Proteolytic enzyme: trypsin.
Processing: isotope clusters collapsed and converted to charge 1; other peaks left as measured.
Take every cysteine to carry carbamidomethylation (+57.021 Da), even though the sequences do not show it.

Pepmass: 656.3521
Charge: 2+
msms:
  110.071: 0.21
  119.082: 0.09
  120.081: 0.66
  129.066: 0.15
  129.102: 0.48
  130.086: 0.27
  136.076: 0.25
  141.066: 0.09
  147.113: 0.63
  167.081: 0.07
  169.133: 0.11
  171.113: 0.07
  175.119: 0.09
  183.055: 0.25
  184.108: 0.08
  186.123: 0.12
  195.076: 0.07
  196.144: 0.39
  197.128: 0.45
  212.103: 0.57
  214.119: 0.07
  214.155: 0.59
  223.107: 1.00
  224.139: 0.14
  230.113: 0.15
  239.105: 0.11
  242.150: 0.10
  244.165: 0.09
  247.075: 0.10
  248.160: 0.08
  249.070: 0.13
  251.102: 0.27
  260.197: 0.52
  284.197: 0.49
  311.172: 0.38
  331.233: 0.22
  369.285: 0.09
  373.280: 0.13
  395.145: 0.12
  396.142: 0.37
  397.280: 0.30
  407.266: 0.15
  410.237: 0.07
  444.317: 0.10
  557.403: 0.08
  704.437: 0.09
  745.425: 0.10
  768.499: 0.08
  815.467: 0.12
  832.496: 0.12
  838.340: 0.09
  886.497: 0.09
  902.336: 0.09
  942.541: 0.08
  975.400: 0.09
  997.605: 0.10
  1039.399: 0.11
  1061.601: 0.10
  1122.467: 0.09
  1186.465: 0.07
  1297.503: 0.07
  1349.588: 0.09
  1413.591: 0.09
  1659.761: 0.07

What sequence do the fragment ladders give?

The precursor at m/z 656.3521, charge 2+, has a neutral mass of 1310.690 Da.

y series | from C-terminus | start H2O + H+ (19.018):
y1 147.113: +128.095 = K
y2 260.197: +113.084 = L/I
y3 331.233: +71.036 = A
y4 444.317: +113.084 = L/I
y5 557.403: +113.086 = L/I
y6 704.437: +147.034 = M(+15.99)
y7 832.496: +128.059 = Q
y9 1061.601: +229.105 = maybe Q + T; order not shown
End of the y ladder to MH+: 250.10 = maybe S + Y; order not shown

Putting the steps together: [250.10][229.105]QM[Oxidation]LLALK. This is not a full sequence. Mass does not tell L from I, so L stands for either.

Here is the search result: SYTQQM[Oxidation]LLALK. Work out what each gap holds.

The gap of 250.10 is SY, calculated 250.095.
The gap of 229.105 is TQ, calculated 229.106.
Calculated mass 1310.690 Da; observed 1310.690 Da.

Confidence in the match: 0.99
What each peak is: y1-H2O+ = 129.10; y1-NH3+ = 130.09; immonium Y = 136.08; y1+ = 147.11; a2+ = 223.11; b2+ = 251.10; y2+ = 260.20; y3+ = 331.23; y4+ = 444.32; y5+ = 557.40; y6+ = 704.44; y7-CH4SO+ = 768.50; y7-NH3+ = 815.47; y7+ = 832.50; y9-CH4SO+ = 997.61; y9+ = 1061.60